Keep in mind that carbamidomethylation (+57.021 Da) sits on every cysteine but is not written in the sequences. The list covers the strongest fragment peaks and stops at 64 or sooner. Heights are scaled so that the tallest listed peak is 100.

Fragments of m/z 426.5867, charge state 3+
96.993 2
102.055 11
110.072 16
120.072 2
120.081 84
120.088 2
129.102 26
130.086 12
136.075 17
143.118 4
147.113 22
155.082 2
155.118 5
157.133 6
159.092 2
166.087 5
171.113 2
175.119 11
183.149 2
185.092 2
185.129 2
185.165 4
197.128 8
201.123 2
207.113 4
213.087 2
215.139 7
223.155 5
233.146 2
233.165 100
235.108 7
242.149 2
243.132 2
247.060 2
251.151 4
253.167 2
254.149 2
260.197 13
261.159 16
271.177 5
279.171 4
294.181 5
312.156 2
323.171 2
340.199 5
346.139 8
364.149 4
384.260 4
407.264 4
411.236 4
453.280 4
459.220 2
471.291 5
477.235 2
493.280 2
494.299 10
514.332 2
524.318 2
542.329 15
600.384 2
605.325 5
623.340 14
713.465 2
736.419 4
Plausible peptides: {"KAALSALESFLK": "high"}
Mods: none
Monoisotopic mass: 1276.7391 Da
Mass error: -0.6 ppm
Matched intensity: 48%
Bond coverage: 9 of 11
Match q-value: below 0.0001
Order not fixed by the main ion series: K1-A3
Identified fragments: y_1 = 147.113; y_2 = 260.197; y_3 = 407.264; y_4 = 494.299; y_5 = 623.340; y_6 = 736.419; b_3 = 271.177; b_4 = 384.260; b_5 = 471.291; b_6 = 542.329; y_1-18 = 129.102; y_1-17 = 130.086; y_5-18 = 605.325; b_3-18 = 253.167; b_3-17 = 254.149; b_5-18 = 453.280; b_6-18 = 524.318; a_6 = 514.332; int(ESF-18) = 346.139; int(ESF) = 364.149; int(LESF) = 477.235; imm. E = 102.055; imm. F = 120.081

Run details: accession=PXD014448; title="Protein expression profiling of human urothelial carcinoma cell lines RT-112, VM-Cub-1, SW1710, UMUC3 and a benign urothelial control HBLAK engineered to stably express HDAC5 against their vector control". The biological material was derived from Homo sapiens. Experimental condition: strain: UM-UC-3; material: cultured cells; genotype: empty vector control; health: urothelial carcinoma; medium: DMEM GlutaMAX with 10% fetal calf serum. Digested with trypsin. Tandem mass spectra were obtained on Q Exactive by means of HCD fragmentation.